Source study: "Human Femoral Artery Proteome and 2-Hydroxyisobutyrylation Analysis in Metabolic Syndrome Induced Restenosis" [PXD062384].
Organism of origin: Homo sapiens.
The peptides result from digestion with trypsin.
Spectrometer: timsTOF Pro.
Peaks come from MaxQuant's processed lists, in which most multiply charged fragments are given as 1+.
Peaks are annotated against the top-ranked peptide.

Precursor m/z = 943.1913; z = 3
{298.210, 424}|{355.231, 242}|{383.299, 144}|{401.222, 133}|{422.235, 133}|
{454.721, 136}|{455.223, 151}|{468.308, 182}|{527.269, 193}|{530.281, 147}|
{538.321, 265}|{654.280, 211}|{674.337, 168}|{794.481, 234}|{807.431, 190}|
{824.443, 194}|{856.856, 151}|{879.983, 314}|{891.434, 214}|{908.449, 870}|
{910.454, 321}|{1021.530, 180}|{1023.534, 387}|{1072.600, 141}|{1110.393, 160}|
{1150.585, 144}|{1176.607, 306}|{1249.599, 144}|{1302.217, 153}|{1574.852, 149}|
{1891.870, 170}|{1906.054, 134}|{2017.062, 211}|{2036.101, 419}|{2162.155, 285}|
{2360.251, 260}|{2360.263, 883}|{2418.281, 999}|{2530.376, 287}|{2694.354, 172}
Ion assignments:
527.27  y5
674.34  y6 +F
908.45  y8 +PH
454.72  y8++
1021.53  y9 +I
1150.59  y10 +E
879.98  y16++
1906.05  y17 +F
2162.16  y20 +GAQ
2360.25  y22 +PT
2530.38  y24 +LG
298.21  b3 +IIA
794.48  b9
891.43  y8-NH3
2017.06  y18-NH3
455.22  internal-PTGAQ
538.32  internal-PVIVE
Rank 1: IIALGPTGAQFLSPVIVEIPHFASHGR
ID confidence: 90%
Modified residues: none; Mass error: -0.8 ppm; Intensity explained: 42%; Bond coverage: 11 of 26; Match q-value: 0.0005; Measured neutral mass: 2826.552 Da; Order not shown by the fragments: I1-A3, L4-G5, P6-T7, G8-A9, L12-V17, P20-H21, A23-R27